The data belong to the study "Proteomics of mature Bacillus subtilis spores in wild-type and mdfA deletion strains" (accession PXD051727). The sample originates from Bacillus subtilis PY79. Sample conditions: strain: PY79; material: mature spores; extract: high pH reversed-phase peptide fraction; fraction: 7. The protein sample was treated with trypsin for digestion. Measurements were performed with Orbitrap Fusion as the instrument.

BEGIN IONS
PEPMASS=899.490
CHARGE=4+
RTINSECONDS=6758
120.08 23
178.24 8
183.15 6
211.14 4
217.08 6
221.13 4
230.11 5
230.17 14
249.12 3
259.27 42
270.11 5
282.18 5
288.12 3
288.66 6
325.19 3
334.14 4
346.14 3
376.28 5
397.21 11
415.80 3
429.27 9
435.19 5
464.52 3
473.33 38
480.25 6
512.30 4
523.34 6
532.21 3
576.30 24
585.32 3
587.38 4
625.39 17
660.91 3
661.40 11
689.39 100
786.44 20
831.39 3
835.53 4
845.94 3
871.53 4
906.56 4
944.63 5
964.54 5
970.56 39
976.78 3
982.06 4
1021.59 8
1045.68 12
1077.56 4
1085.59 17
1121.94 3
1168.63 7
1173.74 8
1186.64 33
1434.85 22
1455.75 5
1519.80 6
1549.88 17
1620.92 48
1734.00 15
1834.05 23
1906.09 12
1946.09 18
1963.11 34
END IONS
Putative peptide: [TMT6plex]-AQM[Oxidation]LPLADTFADIGATIADNFQTNK[TMT6plex]PK[TMT6plex]
Match probability: 99%
Modifications: a TMT 6/10/11-plex tag on the N-terminus, oxidation on M3, a TMT 6/10/11-plex tag on K25 and a TMT 6/10/11-plex tag on K27
Formula: C152[13C]12H263N36[15N]3O48S
Matched intensity: 81%
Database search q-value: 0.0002
Source protein: Phosphopentomutase (drm, P46353)
Taxon: Bacillus subtilis
Observed mass: 3593.931 Da
Order not shown by the fragments: A1-Q2, L6-A7, F10-I13, A15-T16
What each peak is: 689.39 is b4, 1620.92 is y10, 970.56 is b7, 473.33 is y2, 1963.11 is y14, 1186.64 is b9, 576.30 is b3, 120.08 is imm. F, 1434.85 is y8, 786.44 is b5, 1946.09 is y14-NH3, 1549.88 is y9, 625.39 is b4-CH4SO, 1085.59 is b8, 1734.00 is y11, 230.17 is whole tag, 1045.68 is y5, 1906.09 is y13, 397.21 is internal PLAD, 429.27 is b2, 1021.59 is b8-CH4SO, 1173.74 is y6, 1168.63 is b9-H2O, 183.15 is internal LP-CO, 523.34 is y5 2+, 217.08 is internal DT, 435.19 is internal ADTF, 376.28 is y1, 230.11 is internal QT, 282.18 is internal PLA, 944.63 is y4, 270.11 is internal ADT-H2O, 334.14 is internal FAD, 512.30 is b3-CH4SO, 211.14 is internal LP, 906.56 is b7-CH4SO, 982.06 is y14 2+, 835.53 is b6-CH4SO, 587.38 is y6 2+, 221.13 is internal TF-CO, 249.12 is internal TF, 288.12 is internal ADT, 415.80 is y3 2+, 660.91 is y7 2+